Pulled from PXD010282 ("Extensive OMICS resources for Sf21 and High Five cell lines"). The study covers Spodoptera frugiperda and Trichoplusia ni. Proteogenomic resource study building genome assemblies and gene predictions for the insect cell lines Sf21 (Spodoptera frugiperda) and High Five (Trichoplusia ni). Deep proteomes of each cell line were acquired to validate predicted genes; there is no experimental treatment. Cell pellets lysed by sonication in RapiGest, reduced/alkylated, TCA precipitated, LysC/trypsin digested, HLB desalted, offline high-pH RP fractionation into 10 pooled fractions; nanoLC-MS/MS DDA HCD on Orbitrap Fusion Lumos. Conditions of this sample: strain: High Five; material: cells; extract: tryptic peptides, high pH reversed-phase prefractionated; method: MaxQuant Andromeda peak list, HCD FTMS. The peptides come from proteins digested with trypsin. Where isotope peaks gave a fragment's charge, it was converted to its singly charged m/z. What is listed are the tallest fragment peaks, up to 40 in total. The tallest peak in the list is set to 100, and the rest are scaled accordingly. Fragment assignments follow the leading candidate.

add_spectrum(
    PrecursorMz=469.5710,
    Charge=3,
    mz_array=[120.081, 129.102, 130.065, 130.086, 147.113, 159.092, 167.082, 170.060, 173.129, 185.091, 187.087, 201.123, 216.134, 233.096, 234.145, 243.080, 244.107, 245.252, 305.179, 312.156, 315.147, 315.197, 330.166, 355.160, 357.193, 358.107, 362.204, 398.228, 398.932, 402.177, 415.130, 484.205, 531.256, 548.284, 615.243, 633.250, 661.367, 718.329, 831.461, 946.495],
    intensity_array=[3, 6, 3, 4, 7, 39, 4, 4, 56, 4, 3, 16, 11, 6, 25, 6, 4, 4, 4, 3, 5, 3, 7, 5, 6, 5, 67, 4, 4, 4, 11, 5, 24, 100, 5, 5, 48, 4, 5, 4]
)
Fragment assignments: y(1) +K at 147.113, y(2) +S at 234.145, y(3) +A at 305.179, y(4) +G at 362.204, y(5) +W at 548.284, y(6) +L at 661.367, y(8) +GL at 831.461, y(9) +D at 946.495, b(2) +SI at 201.123, b(3) +E at 330.166, b(6) +MDG at 633.250, y(1)-H2O at 129.102, y(1)-NH3 at 130.086, y(2)-H2O at 216.134, y(5)-NH3 at 531.256, b(3)-H2O at 312.156, b(6)-H2O at 615.243, a(2) at 173.129, internal WG at 244.107, internal WGA at 315.147, internal LWG at 357.193, internal WGAS at 402.177, imm. W at 159.092
Suggested sequence: SIEMDGLLWGASK
Posterior probability: 99%
PTMs: none
Molecular formula: C62H99N15O20S
Theoretical neutral mass: 1405.6912 Da
Intensity explained: 86%
Bond coverage: 11 of 12
Source protein: Elongation factor 1-beta' (LOC113507643, A0A7E5WZM8)
Position in protein: 163-175